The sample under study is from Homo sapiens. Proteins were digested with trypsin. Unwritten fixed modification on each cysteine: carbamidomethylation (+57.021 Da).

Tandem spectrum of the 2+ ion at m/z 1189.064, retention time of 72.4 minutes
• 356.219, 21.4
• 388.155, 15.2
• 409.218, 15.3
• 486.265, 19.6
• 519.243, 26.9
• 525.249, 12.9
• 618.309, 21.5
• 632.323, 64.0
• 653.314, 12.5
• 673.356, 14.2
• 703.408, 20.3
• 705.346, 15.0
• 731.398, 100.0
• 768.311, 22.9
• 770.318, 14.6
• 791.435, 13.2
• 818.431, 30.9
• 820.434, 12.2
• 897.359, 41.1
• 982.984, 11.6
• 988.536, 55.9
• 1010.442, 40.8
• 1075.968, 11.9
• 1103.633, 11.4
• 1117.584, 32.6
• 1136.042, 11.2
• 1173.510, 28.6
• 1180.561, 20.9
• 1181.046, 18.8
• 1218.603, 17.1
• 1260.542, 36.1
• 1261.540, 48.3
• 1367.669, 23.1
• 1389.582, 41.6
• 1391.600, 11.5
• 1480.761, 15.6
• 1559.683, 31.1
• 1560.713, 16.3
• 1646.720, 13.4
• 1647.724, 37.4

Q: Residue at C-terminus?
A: Arginine [R].

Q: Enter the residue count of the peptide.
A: The peptide has 20 residues.

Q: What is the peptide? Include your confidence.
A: IIEEFVSGLESYIEDEDSFR (firm, 99%)

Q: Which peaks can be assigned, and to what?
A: 731.398 b6 | 632.323 b5 | 988.536 b9 | 1261.540 y10 isotope | 1389.582 y11 | 897.359 y7 | 1010.442 y8 | 1260.542 y10 | 1117.584 b10 | 1559.683 y13 | 818.431 b7 | 1173.510 y9 | 519.243 internal-IEEF | 1367.669 b12 | 768.311 y6 | 356.219 b3 | 703.408 a6 | 1480.761 b13 | 409.218 y3 | 1646.720 y14 | 1075.968 y18++

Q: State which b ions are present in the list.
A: b3, b5, b6, b7, b9, b10, b12 and b13.